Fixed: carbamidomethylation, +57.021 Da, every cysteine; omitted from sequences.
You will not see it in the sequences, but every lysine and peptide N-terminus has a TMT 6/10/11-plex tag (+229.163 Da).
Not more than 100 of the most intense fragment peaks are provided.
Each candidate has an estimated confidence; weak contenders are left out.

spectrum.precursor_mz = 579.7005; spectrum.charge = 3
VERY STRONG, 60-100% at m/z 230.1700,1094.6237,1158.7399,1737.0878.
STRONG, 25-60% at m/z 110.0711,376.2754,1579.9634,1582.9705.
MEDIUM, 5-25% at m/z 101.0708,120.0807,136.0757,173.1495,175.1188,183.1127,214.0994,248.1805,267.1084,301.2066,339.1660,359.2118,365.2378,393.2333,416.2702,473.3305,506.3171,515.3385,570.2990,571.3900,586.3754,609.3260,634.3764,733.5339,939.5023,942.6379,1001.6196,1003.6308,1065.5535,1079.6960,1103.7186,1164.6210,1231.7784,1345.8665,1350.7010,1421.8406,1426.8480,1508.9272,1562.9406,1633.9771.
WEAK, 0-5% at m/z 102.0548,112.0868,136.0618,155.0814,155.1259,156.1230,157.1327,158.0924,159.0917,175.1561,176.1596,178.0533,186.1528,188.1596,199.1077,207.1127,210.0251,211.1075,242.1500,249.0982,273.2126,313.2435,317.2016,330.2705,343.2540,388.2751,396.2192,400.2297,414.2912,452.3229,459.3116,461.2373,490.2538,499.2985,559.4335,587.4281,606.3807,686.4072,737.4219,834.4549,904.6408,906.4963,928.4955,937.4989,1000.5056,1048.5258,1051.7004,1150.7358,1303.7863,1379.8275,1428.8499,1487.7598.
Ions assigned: {"101.0708": "imm. Q", "102.0548": "imm. E", "136.0757": "imm. Y", "230.1700": "whole tag", "365.2378": "a1+", "376.2754": "y1+", "393.2333": "b1+", "452.3229": "y4++", "506.3171": "b2+", "606.3807": "a3+", "634.3764": "b3+", "733.5339": "y2+", "834.4549": "b5+", "1103.7186": "y6+", "1231.7784": "y7+", "1737.0878": "p+"}
ID: YLQAEAVKK - 0.90
Monoisotopic mass: 1736.0805 Da | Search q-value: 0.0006 | Protein: Sentrin-specific protease 3 (SENP3, Q9H4L4) | Protein positions: 498-506 | Protein's organism: Homo sapiens | Observed mass: 1736.080 Da

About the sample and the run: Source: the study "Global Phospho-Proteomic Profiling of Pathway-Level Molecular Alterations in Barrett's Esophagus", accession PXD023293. The sample derives from Homo sapiens. Conditions of this sample: material: esophageal biopsy; multiplexed: Barrett's esophagus, paired adjacent normal and non-Barrett's control biopsies. The enzyme used for digestion was trypsin. Run on Q Exactive HF-X. These are deconvoluted peaks, so an ion of higher charge, the precursor included, can appear at its 1+ m/z.